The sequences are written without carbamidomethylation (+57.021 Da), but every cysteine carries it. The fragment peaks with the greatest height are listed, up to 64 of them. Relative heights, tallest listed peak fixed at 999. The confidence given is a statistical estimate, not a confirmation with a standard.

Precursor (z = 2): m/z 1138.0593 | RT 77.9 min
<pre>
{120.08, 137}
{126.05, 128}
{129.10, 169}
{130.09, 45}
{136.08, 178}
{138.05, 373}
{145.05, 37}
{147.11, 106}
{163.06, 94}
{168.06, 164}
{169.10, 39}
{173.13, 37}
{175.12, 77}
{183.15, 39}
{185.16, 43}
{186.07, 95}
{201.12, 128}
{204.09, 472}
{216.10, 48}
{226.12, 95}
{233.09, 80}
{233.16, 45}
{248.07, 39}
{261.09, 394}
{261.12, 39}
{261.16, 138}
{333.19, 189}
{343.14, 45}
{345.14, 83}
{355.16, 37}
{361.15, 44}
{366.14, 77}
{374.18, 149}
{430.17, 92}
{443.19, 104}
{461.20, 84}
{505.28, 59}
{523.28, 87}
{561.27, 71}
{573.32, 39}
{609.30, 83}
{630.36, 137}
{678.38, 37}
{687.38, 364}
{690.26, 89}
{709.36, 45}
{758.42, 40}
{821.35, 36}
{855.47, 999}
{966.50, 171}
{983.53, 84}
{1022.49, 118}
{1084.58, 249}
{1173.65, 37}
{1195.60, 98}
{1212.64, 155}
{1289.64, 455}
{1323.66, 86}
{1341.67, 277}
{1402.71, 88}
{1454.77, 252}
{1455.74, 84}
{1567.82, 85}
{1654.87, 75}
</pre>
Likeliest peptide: MELSCSLLEQTQPAGPSLWK
Estimated probability: 90%
Runners-up: none
PTMs: only the fixed ones
Calculated mass: 2274.1024 Da
Mass error: +0.7 ppm
Explained intensity: 57%
Bond coverage: 15 of 19
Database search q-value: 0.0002
Residues whose order the peaks leave open: M1-E2, S6-L7, P16-L18
Interpreted peaks: 147.11: y1, 333.19: y2, 630.36: y5, 687.38: y6, 758.42: y7, 855.47: y8, 983.53: y9, 1084.58: y10, 1212.64: y11, 1341.67: y12, 1454.77: y13, 1654.87: y15, 261.09: b2, 374.18: b3, 461.20: b4, 821.35: b7, 129.10: y1-H2O, 130.09: y1-NH3, 966.50: y9-NH3, 1195.60: y11-NH3, 1323.66: y12-H2O, 443.19: b4-H2O, 690.26: b6-H2O, 233.09: a2, 169.10: int. PA, 173.13: int. LS-CO, 201.12: int. LS, 226.12: int. QP, 248.07: int. SC, 343.14: int. LSC-H2O, 361.15: int. LSC

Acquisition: Sample species: Mus musculus. Proteomic profiling of mouse male germ cells isolated at nine sub-stages of spermatogenesis, from spermatogonia through meiosis to round spermatids. Each sample's peptides were split into five high-pH fractions and each fraction was analysed three times. Sample details: material: male germ cells; fraction: fraction 4. Protease: trypsin. Instrument used: Q Exactive HF. Fragmentation used: HCD.